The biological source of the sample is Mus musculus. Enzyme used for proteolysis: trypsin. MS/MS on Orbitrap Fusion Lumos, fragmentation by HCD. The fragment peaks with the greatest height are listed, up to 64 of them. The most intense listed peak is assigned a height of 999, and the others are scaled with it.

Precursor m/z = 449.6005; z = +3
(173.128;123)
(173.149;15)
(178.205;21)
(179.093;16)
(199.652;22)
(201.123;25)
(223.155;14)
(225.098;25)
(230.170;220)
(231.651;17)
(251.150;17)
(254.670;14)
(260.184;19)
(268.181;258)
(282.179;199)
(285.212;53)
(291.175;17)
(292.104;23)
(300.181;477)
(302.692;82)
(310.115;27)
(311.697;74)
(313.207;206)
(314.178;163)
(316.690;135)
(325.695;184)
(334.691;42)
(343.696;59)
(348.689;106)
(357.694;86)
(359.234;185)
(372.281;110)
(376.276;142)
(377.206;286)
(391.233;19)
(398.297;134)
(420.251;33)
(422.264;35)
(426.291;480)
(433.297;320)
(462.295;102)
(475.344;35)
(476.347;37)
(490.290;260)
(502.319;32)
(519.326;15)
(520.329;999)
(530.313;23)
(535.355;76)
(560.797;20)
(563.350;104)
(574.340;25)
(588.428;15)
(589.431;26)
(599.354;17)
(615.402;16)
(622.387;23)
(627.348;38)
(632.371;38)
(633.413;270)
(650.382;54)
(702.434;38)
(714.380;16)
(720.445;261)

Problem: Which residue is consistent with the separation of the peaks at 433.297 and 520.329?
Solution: Difference 87.032, in line with serine (S) (residue mass 87.032).

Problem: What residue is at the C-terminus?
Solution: Lysine, written K.

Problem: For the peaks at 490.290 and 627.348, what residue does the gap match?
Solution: Observed 137.058, residue mass 137.059, matched to histidine (H).

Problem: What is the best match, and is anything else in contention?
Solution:
1. (tmt)-M(ox)IHSLSGK(tmt)	almost certain, 99%

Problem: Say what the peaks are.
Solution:
376.276	y(1)
433.297	y(2)
520.329	y(3)
633.413	y(4)
720.445	y(5)
377.206	b(1)
490.290	b(2)
627.348	b(3)
314.178	b(3)^2
714.380	b(4)
357.694	b(4)^2
502.319	y(3)-H2O
615.402	y(4)-H2O
702.434	y(5)-H2O
420.251	y(6)-H2O^2
426.291	b(2)-CH4SO
563.350	b(3)-CH4SO
650.382	b(4)-CH4SO
348.689	b(4)-H2O^2
462.295	a(2)
599.354	a(3)
173.128	internal SL-CO
201.123	internal SL
223.155	internal IH-CO
225.098	internal HS
251.150	internal IH
230.170	tag ion